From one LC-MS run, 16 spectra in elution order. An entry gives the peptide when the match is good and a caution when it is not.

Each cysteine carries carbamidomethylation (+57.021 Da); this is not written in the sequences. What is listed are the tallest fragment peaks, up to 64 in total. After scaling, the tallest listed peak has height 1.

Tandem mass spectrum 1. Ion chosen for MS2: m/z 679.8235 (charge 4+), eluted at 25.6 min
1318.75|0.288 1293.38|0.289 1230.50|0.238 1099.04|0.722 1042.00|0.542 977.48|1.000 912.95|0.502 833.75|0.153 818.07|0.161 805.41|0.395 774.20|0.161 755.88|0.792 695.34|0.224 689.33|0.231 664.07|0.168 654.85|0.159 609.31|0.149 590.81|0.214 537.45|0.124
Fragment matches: 654.85 is y_12++; 755.88 is y_14++; 805.41 is y_15++; 912.95 is y_17++; 977.48 is y_18++; 1042.00 is y_19++
Peptide candidates:
1) NSTAM(ox)LEENTVSDKTSANGFQGSRR, 0.90
Modifications: oxidation on M5
Formula: C108H178N36O44S
Observed mass: 2715.265 Da

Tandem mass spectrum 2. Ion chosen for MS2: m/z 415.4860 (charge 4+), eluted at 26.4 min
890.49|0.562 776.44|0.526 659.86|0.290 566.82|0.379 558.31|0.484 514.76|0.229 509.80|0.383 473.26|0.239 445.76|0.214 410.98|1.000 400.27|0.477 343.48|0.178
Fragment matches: 400.27 is y_3+; 410.98 is p-H2O++++; 445.76 is y_7++; 473.26 is y_11+++; 509.80 is y_8++; 558.31 is y_9-NH3++; 566.82 is y_9++; 659.86 is y_10++; 776.44 is y_6+; 890.49 is y_7+
Peptide candidates:
1) QLVWNKNYNVKPR, 0.99
Modifications: none
Formula: C76H119N23O19
Observed mass: 1657.915 Da

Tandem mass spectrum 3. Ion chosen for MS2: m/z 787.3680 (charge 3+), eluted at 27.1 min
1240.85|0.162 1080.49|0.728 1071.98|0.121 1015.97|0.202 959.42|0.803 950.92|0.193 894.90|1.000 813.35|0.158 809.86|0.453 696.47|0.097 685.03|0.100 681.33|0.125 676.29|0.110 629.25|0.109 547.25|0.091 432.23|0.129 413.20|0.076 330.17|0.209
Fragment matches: 330.17 is b_3+; 432.23 is y_4+; 547.25 is y_5+; 676.29 is y_6+; 809.86 is y_14++; 813.35 is y_7+; 894.90 is y_16++; 950.92 is y_17-NH3++; 959.42 is y_17++; 1015.97 is y_18++; 1071.98 is y_19-NH3++; 1080.49 is y_19++
Peptide candidates:
1) SIELEGLCQSSQSKHEDAEGR, 0.90
Modifications: only the fixed ones
Formula: C94H154N30O39S
Observed mass: 2359.082 Da

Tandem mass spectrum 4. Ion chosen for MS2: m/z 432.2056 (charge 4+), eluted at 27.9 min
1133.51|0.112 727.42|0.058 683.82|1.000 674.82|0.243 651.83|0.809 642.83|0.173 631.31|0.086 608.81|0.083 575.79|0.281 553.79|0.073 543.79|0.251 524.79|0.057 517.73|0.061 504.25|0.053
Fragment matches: 575.79 is y_9++; 631.31 is y_10-H2O++; 674.82 is y_11-H2O++; 683.82 is y_11++; 727.42 is y_6+
Peptide candidates:
1) LDMSEYMERHTVSK, 0.60
Observed mass: 1724.793 Da

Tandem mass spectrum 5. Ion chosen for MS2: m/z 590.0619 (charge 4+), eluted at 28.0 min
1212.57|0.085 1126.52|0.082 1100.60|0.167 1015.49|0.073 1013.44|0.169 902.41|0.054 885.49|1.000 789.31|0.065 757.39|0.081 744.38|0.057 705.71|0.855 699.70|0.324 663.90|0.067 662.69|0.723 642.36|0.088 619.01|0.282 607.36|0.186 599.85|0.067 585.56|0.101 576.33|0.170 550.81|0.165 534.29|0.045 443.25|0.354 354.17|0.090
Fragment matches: 354.17 is b_3-H2O+; 443.25 is y_7++; 550.81 is y_9++; 576.33 is y_14+++; 585.56 is p-H2O++++; 607.36 is y_10++; 619.01 is y_15+++; 642.36 is y_5-NH3+; 662.69 is y_16+++; 663.90 is y_11++; 705.71 is y_17+++; 885.49 is y_7+; 1013.44 is b_8-H2O+; 1100.60 is y_9+; 1126.52 is b_9-H2O+
Peptide candidates:
1) EIEMQREDLLSKPENIREK, 0.90
Modifications: none
Formula: C99H169N29O35S
Observed mass: 2356.218 Da

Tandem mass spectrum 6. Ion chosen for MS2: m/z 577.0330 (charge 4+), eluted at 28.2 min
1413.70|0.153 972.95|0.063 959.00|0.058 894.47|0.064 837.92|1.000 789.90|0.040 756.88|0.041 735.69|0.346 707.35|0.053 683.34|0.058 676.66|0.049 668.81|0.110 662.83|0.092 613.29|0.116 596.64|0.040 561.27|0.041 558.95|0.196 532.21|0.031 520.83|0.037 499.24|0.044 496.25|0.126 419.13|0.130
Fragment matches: 419.13 is internal CEE; 496.25 is y_8++; 532.21 is internal CEEI; 558.95 is y_14+++; 596.64 is y_15+++; 668.81 is y_11++; 707.35 is b_12++; 837.92 is y_14++; 894.47 is y_15++; 959.00 is y_16++; 1413.70 is b_12+
Peptide candidates:
1) VCEEIPIKTDEVREETDSR, 0.90
Modifications: only the fixed ones
Formula: C94H157N27O38S
Observed mass: 2304.103 Da

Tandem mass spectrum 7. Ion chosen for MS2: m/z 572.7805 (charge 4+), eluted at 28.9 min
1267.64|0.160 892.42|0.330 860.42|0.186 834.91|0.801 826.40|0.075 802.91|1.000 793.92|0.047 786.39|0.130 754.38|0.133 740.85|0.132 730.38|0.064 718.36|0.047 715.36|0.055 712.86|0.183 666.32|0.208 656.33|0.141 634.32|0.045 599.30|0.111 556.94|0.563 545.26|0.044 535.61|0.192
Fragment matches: 556.94 is y_13+++; 599.30 is y_9++; 656.33 is y_10++; 712.86 is y_11++; 802.91 is y_13-CH4SO++; 826.40 is y_13-NH3++; 834.91 is y_13++; 860.42 is y_14-CH4SO++; 892.42 is y_14++
Peptide candidates:
1) IYDIDPM(ox)LNSHRNHLDYR, 0.90
Modifications: oxidation on M7
Formula: C99H150N30O31S
Observed mass: 2287.093 Da

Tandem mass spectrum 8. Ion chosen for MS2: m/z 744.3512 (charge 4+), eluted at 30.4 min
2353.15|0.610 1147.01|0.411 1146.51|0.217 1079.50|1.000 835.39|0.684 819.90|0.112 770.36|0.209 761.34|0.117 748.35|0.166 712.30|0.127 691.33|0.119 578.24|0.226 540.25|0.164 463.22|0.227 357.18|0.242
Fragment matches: 357.18 is b_4+; 463.22 is y_5+; 540.25 is y_11++; 578.24 is y_6+; 691.33 is y_7+; 748.35 is y_8+; 835.39 is y_9+; 1079.50 is y_11+; 1146.51 is y_22++; 1147.01 is y_22++ isotope
Peptide candidates:
1) DAAVVQVASSEHKSENNEPFSGLDGGDSK, 0.90
Modifications: none
Formula: C123H192N36O50
Observed mass: 2973.376 Da

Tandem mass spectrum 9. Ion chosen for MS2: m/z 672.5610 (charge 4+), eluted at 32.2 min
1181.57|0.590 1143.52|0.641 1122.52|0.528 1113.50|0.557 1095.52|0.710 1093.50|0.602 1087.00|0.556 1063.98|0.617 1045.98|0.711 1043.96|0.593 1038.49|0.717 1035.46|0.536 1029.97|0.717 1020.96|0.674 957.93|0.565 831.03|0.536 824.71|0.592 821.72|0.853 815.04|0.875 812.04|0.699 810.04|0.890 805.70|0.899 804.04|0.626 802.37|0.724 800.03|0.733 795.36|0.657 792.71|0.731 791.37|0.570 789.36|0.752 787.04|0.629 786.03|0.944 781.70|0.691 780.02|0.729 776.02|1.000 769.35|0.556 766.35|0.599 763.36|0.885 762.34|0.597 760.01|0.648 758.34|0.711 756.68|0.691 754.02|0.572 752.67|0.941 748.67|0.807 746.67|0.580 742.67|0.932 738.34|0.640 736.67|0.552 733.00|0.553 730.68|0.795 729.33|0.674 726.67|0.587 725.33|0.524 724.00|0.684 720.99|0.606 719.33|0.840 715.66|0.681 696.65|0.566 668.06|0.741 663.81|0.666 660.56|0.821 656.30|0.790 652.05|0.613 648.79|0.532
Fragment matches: none made
Peptide candidates: none found
Observed mass: 2686.215 Da

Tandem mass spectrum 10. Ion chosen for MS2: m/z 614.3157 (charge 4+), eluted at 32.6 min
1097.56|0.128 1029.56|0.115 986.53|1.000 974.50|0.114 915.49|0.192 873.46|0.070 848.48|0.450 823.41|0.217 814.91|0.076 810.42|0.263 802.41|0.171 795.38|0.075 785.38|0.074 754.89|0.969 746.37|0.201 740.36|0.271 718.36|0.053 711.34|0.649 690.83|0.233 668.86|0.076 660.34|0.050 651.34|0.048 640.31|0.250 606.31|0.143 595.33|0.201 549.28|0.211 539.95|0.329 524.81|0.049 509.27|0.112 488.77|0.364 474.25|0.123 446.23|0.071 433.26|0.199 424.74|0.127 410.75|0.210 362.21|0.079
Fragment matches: none made
Peptide candidates: unassigned
Observed mass: 2453.234 Da

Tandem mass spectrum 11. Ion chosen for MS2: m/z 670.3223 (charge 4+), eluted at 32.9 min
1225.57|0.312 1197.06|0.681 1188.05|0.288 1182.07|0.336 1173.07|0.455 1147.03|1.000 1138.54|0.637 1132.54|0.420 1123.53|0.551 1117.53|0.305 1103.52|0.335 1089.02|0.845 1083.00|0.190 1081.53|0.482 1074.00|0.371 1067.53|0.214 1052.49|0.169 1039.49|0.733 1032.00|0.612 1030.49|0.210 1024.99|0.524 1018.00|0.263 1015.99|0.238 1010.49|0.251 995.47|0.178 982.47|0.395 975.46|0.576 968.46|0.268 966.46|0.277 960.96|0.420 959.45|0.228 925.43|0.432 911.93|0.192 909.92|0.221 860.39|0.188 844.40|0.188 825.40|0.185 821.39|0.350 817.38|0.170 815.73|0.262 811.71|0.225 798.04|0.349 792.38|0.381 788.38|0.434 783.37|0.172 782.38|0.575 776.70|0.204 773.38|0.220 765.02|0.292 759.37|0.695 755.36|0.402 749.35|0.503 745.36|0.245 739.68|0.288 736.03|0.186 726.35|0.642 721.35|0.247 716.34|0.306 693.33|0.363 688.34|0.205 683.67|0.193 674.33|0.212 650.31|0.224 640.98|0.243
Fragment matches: none made
Peptide candidates: unidentified
Observed mass: 2677.260 Da

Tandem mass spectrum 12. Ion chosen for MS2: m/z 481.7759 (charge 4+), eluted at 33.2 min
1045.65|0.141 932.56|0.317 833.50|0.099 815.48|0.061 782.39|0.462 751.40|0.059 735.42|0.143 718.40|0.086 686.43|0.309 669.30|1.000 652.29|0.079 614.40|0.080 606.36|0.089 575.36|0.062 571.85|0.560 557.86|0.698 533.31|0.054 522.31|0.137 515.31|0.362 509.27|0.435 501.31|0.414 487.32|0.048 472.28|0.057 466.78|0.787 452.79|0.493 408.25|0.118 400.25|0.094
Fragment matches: 408.25 is b_8-H2O++; 466.78 is b_9++; 501.31 is b_5+; 509.27 is y_5+; 515.31 is b_10++; 571.85 is b_11++; 652.29 is y_6-NH3+; 669.30 is y_6+; 686.43 is b_7+; 782.39 is y_7+; 815.48 is b_8-H2O+; 833.50 is b_8+; 932.56 is b_9+
Peptide candidates:
1) KGTITGKFVPILCGSAFK, 0.90
Modifications: only the fixed ones
Formula: C89H146N22O23S
Observed mass: 1923.074 Da

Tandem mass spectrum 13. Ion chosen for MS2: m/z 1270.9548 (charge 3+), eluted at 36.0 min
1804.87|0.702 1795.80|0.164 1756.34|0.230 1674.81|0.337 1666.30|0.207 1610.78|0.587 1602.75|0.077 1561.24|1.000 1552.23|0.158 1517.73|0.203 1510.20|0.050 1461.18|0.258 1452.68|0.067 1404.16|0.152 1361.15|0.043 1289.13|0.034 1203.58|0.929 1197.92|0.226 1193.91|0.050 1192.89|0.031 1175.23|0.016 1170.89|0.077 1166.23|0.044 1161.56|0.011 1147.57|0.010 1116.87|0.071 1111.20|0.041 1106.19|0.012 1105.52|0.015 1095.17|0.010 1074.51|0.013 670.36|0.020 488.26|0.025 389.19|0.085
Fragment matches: none made
Peptide candidates: no peptide assigned
Observed mass: 3809.843 Da

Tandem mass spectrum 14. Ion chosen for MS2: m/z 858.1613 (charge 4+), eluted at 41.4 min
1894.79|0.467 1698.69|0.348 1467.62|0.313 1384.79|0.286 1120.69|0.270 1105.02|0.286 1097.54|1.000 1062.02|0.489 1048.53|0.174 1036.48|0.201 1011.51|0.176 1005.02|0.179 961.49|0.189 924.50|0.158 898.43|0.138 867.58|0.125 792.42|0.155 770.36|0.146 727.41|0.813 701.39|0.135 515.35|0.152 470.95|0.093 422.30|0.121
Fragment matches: none made
Peptide candidates: unknown
Observed mass: 3428.616 Da

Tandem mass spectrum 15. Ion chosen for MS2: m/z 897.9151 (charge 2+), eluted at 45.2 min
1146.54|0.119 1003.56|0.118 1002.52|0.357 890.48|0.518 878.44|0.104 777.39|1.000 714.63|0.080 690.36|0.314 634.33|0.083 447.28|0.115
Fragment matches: none made
Peptide candidates: not identified
Observed mass: 1793.816 Da

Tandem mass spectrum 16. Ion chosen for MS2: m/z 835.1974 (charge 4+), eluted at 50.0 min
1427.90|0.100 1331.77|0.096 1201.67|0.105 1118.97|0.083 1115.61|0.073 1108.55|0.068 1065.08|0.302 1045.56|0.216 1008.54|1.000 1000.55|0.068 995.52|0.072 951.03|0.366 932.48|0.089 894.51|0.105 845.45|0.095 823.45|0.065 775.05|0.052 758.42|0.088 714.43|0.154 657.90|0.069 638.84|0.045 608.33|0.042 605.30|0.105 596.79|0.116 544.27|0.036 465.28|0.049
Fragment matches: none made
Peptide candidates: no reliable match
Observed mass: 3336.760 Da

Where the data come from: The sample was prepared from Arabidopsis thaliana. Thylakoids pelleted from leaf homogenate; plastoglobules released by sonication and floated on sucrose, lyophilized; SDS-PAGE, lanes cut into 7 or 9 slices, in-gel trypsin digestion; label-free nano-LC-MS/MS on Q Exactive. Sample conditions: strain: Col-0; time: 2.5 weeks growth; medium: soil, 16 hour photoperiod. The peptides come from proteins digested with trypsin. Source instrument: Q Exactive.